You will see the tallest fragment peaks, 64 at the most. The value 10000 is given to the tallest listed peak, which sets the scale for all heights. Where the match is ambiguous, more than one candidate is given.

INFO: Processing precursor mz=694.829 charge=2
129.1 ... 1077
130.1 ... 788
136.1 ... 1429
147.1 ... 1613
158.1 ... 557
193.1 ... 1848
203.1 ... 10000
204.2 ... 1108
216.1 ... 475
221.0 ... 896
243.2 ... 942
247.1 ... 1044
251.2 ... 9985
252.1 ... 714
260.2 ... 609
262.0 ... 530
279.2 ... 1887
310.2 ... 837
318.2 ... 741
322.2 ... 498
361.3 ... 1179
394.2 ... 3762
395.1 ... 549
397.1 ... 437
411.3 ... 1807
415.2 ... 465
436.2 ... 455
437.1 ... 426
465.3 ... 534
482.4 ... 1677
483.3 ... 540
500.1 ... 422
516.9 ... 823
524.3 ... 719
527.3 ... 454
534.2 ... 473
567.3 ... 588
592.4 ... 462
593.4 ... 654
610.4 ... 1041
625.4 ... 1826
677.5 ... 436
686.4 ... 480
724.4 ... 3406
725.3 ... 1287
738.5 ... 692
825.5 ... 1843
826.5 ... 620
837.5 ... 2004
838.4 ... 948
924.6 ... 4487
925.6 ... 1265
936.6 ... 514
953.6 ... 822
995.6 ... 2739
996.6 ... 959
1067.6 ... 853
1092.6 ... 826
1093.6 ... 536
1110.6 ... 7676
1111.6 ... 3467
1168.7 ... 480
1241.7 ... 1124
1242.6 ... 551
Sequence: FMDASINQATYK 99%
Formula: C61H93N15O20S
Calculated mass: 1387.6442 Da
Intensity explained: 62%
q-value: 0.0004
Protein match: Extracellular solute-binding protein family 1 (Ccel_1133, B8HZZ0)
Neutral mass: 1387.643 Da
Stretches of unproven order: none
Labelled peaks: y(1)-H2O = 129.1, Y immonium = 136.1, y(1) = 147.1, a(2) = 251.2, b(2) = 279.2, y(2) = 310.2, b(3) = 394.2, b(3) isotope = 395.1, y(3) = 411.3, y(4) = 482.4, y(4) isotope = 483.3, a(5) = 524.3, b(5)-H2O = 534.2, y(5)-H2O = 592.4, y(5)-NH3 = 593.4, y(5) = 610.4, y(6) = 724.4, y(6) isotope = 725.3, y(7) = 837.5, y(7) isotope = 838.4, y(8) = 924.6, y(8) isotope = 925.6, y(9) = 995.6, y(9) isotope = 996.6, y(10)-H2O = 1092.6, y(10) = 1110.6, y(10) isotope = 1111.6, y(11) = 1241.7, b(11) = 1242.6

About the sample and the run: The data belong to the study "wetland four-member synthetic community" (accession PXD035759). Conditions of this sample: organism: Ruminiclostridium cellulolyticum + Desulfovibrio vulgaris + Methanospirillum hungatei + Methanosaeta concilii; strain: H10 + Hildenborough + JF-1 + GP6; material: cells (quad-culture cell pellet); medium: modified VM medium with 10 g/L cellulose. Proteins were cut into peptides with trypsin. Instrument: LTQ Orbitrap Elite (fragmentation by HCD). Fragments were measured at unit resolution, so match them within 0.5 m/z.